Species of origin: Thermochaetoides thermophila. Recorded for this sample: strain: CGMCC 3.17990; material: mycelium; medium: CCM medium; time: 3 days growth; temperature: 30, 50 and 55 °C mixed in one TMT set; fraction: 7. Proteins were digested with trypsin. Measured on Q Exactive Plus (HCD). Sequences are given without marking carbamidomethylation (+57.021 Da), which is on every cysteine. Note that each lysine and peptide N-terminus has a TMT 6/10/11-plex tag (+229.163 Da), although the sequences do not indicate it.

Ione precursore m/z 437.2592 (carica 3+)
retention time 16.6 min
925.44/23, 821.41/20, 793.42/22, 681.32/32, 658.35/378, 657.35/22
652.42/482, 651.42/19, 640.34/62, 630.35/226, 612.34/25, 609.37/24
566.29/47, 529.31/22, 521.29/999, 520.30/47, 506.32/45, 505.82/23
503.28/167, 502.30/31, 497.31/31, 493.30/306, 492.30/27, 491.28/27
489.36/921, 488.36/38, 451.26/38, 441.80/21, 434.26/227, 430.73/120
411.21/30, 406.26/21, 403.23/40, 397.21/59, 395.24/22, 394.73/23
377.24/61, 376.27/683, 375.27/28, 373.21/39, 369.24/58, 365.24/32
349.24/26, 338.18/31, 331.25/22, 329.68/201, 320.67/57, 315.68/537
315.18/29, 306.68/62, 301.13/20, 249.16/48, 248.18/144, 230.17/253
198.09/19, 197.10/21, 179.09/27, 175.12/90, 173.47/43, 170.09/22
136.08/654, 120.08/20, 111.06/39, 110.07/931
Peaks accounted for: y1 376.27, y2 489.36, y3 652.42, y4^2+ 395.24, b1 377.24, b2 434.26, b3 521.29, b4 658.35, b4^2+ 329.68, b5 821.41, b5^2+ 411.21, b3-H2O 503.28, b4-H2O 640.34, b4-H2O^2+ 320.67, a1 349.24, a2 406.26, a3 493.30, a4 630.35, a5 793.42, int. HY 301.13, immonium H 110.07, immonium F 120.08, immonium Y 136.08, cleaved tag 230.17
Rank 1: FGSHYLK
ID confidence: 0.99
Elemental formula: C57[13C]8H98N12[15N]2O14
Monoisotopic mass: 1308.7596 Da
Precursor error: -2.9 ppm
Explained intensity: 77%
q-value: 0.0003
From protein: Dolichyl-phosphate-mannose--protein mannosyltransferase (CTHT_0008630, G0S039)
Observed mass: 1308.756 Da
Order taken from the database: none